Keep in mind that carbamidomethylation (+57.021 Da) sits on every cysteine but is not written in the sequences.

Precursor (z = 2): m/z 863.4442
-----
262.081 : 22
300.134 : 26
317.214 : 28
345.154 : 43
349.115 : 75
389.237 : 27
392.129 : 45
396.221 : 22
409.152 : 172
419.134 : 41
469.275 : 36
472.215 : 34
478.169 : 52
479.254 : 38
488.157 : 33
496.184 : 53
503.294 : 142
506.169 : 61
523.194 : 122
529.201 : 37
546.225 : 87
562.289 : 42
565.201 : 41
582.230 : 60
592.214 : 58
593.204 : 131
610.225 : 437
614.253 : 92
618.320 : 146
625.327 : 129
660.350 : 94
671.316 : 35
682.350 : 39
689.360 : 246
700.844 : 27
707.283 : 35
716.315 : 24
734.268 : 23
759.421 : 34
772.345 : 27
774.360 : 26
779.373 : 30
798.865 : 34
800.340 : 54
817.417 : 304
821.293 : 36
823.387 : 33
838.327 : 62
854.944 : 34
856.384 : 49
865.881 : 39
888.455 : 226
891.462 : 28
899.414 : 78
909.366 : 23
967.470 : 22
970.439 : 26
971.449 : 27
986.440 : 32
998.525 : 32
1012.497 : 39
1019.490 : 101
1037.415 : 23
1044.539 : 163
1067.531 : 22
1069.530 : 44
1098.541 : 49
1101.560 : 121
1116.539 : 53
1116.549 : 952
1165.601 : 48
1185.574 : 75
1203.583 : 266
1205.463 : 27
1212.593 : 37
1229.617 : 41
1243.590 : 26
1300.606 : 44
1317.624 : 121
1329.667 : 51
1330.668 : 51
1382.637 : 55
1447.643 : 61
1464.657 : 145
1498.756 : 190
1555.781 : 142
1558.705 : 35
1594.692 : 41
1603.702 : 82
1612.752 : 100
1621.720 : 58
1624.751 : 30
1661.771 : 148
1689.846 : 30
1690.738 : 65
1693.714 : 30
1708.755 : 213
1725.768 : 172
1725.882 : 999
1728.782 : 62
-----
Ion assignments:
389.237: y3
396.221: b5
479.254: b6-18
625.327: b7
660.350: y6
682.350: b8
759.421: y7
854.944: prec-17^2+
967.470: b11
1044.539: y10
1101.560: y11
1165.601: b13
1212.593: y12-17
1229.617: y12
1330.668: y13
1498.756: y15
1555.781: y16
1725.882: prec
Top hit: IGGPATQGPGMVVGDELK (very likely, 90%)
Formula: C74H124N20O25S
Calculated mass: 1724.8767 Da
Cleavages seen: 10 of 17
Protein's organism: Mus musculus
Measured neutral mass: 1724.874 Da
Residues whose order the peaks leave open: I1-G2, P4-A5, P9-M11, G14-D15, E16-K18

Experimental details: The sample originates from Mus musculus. Sample details: material: sperm from caudal epididymis; time: 8 weeks old; multiplexed genotypes: Tmem232 knockout and wild type. The digestion used trypsin. Measurements were performed with timsTOF Pro as the instrument. Note that fragments of known charge are reported as if singly charged.